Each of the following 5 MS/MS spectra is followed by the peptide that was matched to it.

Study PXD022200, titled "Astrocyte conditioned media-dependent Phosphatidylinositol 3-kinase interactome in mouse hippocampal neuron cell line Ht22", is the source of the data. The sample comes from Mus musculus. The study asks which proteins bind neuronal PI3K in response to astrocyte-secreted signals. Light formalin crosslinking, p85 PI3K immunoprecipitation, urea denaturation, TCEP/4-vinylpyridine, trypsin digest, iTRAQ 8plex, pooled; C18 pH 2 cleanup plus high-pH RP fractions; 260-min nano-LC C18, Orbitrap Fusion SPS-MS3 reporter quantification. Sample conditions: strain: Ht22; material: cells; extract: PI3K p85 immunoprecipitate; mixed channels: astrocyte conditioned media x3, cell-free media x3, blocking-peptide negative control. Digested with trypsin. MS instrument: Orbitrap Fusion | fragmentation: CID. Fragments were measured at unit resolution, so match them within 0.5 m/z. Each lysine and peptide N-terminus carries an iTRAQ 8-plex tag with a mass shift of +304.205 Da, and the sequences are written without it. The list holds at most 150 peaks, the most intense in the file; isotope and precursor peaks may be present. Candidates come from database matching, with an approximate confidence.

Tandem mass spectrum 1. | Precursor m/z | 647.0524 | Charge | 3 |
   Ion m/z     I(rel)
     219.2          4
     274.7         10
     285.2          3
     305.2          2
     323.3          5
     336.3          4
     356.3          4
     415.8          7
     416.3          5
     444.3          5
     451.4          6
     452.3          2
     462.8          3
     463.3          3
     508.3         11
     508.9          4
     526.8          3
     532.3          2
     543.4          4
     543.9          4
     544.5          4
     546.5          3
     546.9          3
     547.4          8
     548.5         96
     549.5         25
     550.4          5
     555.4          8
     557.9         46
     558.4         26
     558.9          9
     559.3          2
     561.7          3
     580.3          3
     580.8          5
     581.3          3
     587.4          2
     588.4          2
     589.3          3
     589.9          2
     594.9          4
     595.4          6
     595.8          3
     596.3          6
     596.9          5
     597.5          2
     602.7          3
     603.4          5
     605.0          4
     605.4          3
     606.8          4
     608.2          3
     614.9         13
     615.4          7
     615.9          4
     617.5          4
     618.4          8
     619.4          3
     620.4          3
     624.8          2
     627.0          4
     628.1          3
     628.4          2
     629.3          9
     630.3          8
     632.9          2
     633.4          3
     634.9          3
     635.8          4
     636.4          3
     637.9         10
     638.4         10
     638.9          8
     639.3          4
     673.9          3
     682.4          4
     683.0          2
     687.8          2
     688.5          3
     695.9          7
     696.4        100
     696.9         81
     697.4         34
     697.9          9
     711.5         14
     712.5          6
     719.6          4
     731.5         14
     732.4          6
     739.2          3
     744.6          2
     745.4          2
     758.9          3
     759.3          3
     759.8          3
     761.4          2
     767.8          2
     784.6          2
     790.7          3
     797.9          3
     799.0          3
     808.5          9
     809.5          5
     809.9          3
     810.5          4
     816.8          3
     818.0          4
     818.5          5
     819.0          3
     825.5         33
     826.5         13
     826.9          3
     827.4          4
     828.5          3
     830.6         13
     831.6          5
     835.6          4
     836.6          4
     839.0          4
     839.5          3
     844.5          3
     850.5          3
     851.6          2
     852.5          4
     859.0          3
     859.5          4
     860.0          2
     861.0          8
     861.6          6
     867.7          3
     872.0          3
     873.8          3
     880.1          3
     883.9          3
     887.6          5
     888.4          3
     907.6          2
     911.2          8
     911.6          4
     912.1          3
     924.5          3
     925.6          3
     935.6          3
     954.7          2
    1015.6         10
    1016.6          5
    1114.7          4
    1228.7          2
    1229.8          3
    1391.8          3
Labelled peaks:
- y2++, 274.7
- y1+, 451.4
- y1+ iso1, 452.3
- b7++, 508.3
- y2+, 548.5
- y2+ iso1, 549.5
- b8++, 557.9
- b9++, 614.9
- b3+, 618.4
- b3+ iso1, 619.4
- b10++, 696.4
- y3+, 711.5
- y3+ iso1, 712.5
- b4+, 731.5
- b4+ iso1, 732.4
- y4-NH3+, 808.5
- y4-NH3+ iso1, 809.5
- y4+, 825.5
- y4+ iso1, 826.5
- b5+, 830.6
- b5+ iso1, 831.6
- b6+, 887.6
- y5+, 924.5
- b7+, 1015.6
- b7+ iso1, 1016.6
- b8+, 1114.7
- b9+, 1228.7
- b10+, 1391.8
Leading candidate: EAIIVGQVNYPK - 0.99
Error: -2.4 ppm
Intensity explained: 44%

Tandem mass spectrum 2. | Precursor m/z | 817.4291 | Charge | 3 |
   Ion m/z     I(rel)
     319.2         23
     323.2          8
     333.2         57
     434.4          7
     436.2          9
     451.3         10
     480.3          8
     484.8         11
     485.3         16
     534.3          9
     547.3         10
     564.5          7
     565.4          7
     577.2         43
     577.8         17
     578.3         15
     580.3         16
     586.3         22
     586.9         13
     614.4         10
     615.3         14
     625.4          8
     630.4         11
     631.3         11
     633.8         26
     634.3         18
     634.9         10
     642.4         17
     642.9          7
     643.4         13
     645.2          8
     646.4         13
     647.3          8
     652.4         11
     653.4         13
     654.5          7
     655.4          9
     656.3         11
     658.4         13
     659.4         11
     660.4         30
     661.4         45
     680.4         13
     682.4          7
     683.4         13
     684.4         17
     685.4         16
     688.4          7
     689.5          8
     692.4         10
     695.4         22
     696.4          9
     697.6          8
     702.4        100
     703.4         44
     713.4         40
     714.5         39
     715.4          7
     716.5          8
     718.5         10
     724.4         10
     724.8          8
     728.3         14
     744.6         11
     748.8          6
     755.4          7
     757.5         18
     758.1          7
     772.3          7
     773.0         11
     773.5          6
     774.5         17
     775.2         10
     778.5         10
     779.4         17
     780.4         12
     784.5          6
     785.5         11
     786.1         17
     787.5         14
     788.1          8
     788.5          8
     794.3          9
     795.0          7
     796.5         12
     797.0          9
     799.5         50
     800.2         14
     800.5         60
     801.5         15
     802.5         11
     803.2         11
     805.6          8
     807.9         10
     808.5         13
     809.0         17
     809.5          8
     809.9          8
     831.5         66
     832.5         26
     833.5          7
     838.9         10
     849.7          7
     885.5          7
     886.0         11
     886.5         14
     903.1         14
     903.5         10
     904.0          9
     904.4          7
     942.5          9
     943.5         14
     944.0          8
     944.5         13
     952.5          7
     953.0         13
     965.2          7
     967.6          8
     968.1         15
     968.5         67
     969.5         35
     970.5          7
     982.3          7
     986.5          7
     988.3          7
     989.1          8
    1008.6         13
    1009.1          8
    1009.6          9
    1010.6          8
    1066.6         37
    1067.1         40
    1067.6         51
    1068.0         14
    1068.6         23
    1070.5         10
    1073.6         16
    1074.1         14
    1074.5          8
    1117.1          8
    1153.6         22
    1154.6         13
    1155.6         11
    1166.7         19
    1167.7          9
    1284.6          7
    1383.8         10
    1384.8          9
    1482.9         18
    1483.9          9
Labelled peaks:
- y3+, 319.2
- y4+, 434.4
- b1+, 436.2
- y9++, 484.8
- y10++, 534.3
- y5+, 547.3
- y6+, 646.4
- a3+, 652.4
- b3+, 680.4
- b9++, 692.4
- y7-NH3+, 757.5
- y7+, 774.5
- b4+, 779.4
- y8+, 831.5
- y8+ iso1, 832.5
- b12++, 838.9
- y16++, 886.0
- b13++, 903.1
- b5+, 942.5
- y17++ or b14-H2O++, 943.5
- b14++, 952.5
- y9+, 968.5
- y9+ iso1, 969.5
- b15++, 1009.1
- b16++, 1066.6
- y10+, 1067.6
- b6+, 1070.5
- b7-H2O+, 1153.6
- y11+, 1166.7
- y11+ iso1, 1167.7
- b8+, 1284.6
- b9+, 1383.8
- b9+ iso1, 1384.8
- b10+, 1482.9
- b10+ iso1, 1483.9
Leading candidate: MEDVYQTLVVHGQVLDSGR - 0.99
Error: +3.1 ppm
Intensity explained: 28%

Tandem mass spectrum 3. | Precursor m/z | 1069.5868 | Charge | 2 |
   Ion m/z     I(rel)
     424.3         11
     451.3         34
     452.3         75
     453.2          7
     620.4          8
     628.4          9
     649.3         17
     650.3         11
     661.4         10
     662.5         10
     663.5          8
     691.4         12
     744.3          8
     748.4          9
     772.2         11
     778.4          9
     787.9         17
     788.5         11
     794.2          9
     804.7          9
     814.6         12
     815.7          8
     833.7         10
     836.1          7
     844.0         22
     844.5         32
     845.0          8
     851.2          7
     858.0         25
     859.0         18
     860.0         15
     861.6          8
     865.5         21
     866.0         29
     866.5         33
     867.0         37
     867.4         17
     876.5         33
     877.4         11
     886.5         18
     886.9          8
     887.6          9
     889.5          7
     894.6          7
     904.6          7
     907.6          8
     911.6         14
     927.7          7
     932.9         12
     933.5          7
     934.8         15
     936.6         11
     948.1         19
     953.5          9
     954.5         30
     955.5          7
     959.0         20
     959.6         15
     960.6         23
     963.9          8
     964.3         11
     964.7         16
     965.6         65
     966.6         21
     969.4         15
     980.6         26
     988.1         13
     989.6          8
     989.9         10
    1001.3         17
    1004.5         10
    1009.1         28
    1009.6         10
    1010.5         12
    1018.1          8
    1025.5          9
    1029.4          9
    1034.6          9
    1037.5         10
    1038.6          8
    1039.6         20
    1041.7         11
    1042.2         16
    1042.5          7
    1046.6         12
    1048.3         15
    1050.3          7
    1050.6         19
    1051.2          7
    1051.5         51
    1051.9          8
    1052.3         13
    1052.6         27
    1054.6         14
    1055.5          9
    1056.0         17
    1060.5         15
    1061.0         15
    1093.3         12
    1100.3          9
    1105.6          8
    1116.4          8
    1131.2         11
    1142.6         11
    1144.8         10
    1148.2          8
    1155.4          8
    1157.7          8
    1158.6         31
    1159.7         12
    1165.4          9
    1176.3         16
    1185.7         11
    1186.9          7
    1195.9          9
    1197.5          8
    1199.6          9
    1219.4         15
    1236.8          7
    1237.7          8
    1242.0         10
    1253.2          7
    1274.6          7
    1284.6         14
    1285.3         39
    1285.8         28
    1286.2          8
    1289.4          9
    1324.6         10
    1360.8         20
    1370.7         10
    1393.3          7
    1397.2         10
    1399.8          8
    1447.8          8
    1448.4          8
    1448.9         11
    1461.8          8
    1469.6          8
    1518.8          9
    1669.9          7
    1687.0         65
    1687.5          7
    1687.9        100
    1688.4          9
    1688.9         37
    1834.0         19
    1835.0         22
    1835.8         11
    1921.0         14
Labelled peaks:
- a1+, 424.3
- y1+, 451.3
- b1+, 452.3
- b1+ iso1, 453.2
- b3+, 620.4
- b4+, 691.4
- b5+, 778.4
- y4+, 814.6
- y13++, 844.0
- b6+, 865.5
- b7+, 980.6
- y7+, 1158.6
- y7+ iso1, 1159.7
- b10+, 1324.6
- y9+, 1360.8
- y10+, 1447.8
- b11+, 1461.8
- y11+, 1518.8
- y13+, 1687.0
- b13+, 1687.9
Leading candidate: FPAASSDNTEHLIK - 0.98
Error: -1.8 ppm
Intensity explained: 22%

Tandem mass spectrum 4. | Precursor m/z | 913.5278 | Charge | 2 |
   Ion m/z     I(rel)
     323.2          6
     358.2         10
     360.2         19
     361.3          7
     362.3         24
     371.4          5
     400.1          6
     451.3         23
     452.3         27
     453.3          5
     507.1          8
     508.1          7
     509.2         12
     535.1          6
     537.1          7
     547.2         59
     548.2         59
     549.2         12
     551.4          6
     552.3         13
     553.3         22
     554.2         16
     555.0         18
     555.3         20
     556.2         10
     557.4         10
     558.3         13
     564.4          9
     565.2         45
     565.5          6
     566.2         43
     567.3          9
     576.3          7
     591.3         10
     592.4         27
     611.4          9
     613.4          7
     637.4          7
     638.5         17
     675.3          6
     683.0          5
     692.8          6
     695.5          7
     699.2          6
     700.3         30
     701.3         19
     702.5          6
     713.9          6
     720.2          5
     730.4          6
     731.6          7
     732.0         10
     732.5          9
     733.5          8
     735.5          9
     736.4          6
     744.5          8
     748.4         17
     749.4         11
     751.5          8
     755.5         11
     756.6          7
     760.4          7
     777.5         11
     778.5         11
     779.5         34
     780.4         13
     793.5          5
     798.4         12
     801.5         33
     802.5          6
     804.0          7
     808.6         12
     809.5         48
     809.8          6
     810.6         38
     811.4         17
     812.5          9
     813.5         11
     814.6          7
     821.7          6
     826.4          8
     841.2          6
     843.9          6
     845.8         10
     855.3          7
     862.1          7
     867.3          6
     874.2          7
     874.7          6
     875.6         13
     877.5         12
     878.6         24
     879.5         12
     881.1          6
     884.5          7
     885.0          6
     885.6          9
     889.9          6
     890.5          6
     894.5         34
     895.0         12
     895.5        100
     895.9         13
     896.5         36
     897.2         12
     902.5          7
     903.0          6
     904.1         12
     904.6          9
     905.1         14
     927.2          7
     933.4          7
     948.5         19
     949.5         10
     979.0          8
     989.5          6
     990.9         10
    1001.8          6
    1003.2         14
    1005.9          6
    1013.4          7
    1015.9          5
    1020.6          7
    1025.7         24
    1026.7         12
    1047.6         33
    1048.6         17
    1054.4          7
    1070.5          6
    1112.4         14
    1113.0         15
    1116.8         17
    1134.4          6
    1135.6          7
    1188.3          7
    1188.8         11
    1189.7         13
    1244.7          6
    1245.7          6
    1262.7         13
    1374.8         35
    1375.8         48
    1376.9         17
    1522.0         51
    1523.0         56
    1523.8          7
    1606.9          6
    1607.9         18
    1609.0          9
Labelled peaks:
- y1+, 451.3
- b1+, 452.3
- b1+ iso1, 453.3
- y2+, 564.4
- b2+, 638.5
- y4+, 779.5
- y4+ iso1, 780.4
- b3+, 801.5
- b3+ iso1, 802.5
- y5+, 878.6
- y5+ iso1, 879.5
- precursor-H2O++, 904.6
- b4+, 948.5
- b4+ iso1, 949.5
- y6+, 1025.7
- y6+ iso1, 1026.7
- b5+, 1047.6
- b5+ iso1, 1048.6
- y7+, 1188.8
- b7-H2O+, 1244.7
- b7-NH3+, 1245.7
- b7+, 1262.7
- y8+, 1374.8
- b8+, 1375.8
- b8+ iso1, 1376.9
Leading candidate: FWYFVSQLK - 0.99
Error: +1.2 ppm
Intensity explained: 22%

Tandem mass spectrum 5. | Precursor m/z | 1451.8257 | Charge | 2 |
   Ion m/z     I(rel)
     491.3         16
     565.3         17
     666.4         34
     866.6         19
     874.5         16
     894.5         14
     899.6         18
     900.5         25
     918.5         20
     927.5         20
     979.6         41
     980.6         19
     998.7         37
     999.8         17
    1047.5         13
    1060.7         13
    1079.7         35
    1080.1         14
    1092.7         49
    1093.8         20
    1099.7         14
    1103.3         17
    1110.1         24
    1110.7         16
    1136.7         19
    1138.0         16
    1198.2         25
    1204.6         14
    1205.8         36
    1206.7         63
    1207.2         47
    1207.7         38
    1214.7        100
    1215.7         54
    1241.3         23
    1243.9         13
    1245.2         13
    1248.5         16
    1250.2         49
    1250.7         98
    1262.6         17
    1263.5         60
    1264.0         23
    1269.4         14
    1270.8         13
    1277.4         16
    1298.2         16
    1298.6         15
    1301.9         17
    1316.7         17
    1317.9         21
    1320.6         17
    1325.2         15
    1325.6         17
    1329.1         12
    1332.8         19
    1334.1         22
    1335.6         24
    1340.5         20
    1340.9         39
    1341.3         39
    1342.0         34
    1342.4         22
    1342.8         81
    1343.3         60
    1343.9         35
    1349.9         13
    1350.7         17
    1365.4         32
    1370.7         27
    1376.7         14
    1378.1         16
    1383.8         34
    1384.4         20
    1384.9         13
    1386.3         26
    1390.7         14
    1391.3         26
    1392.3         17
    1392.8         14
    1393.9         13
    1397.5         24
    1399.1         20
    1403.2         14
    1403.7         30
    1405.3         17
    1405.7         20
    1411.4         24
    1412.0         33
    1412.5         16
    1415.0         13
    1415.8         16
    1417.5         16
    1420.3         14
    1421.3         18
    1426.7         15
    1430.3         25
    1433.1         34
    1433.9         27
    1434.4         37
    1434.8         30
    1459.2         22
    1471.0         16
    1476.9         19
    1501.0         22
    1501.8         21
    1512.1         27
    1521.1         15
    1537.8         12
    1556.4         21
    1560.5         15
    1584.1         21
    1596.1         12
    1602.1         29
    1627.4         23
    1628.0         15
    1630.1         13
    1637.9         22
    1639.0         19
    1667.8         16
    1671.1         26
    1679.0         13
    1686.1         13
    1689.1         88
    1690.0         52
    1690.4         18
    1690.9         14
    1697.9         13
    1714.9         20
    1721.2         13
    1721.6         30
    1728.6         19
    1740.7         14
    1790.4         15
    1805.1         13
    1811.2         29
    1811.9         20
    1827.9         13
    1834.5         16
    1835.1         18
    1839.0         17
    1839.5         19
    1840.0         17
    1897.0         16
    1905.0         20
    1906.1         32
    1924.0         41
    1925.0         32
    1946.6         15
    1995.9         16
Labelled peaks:
- b2+, 491.3
- y2+, 565.3
- y3+, 666.4
- y5+, 866.6
- b6+, 899.6
- y6+, 979.6
- b7+, 998.7
- b7+ iso1, 999.8
- y7+, 1092.7
- y7+ iso1, 1093.8
- b8+, 1099.7
- y8+, 1205.8
- y20++, 1206.7
- b9+, 1214.7
- b9+ iso1, 1215.7
- y21++, 1250.2
- y9+, 1342.8
- y11+, 1501.0
- y11+ iso1, 1501.8
- y12+, 1602.1
- y13+, 1689.1
- y13+ iso1, 1690.0
- b14+, 1697.9
- y15+, 1905.0
- b16-H2O+, 1906.1
- b16+, 1924.0
- b16+ iso1, 1925.0
Leading candidate: VSPPTLVTDSTGTHLILTVTNK - 0.99
Error: -9.2 ppm
Intensity explained: 28%